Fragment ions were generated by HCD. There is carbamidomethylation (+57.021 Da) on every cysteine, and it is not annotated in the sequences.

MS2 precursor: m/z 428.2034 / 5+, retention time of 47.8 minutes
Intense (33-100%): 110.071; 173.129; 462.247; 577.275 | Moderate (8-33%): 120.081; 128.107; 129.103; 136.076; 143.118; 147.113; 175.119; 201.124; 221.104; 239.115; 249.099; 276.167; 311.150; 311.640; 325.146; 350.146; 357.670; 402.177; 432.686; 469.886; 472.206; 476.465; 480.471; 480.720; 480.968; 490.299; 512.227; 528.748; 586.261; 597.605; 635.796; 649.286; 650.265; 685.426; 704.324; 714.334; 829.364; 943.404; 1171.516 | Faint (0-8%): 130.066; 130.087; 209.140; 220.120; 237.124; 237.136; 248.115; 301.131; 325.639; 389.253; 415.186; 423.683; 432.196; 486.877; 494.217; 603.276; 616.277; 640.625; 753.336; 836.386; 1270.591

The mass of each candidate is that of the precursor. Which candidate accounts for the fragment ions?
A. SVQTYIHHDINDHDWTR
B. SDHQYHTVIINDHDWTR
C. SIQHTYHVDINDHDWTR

Answer: C
The b and y ion matches total 13 for A, 11 for B and 19 for C.

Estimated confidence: firm
Fragment assignments:
ion	m/z
a2	173.129
imm(H)	110.071
y4	577.275
y3	462.247
b2	201.124
y9(2+)	586.261
y10(2+)	635.796
y7	943.404
y1	175.119
y8(2+)	528.748
y5(2+)	357.670
y5	714.334
y7(2+)	472.206
y2	276.167
internal HT-18	221.104
y9	1171.516
y11(2+)	704.324
y11(3+)	469.886
y6	829.364
imm(Y)	136.076
internal HTY	402.177
internal HT	239.115
internal YH	301.131
internal HV	237.136
y6(2+)	415.186
y10	1270.591
internal HV-28	209.140
y13(2+)	836.386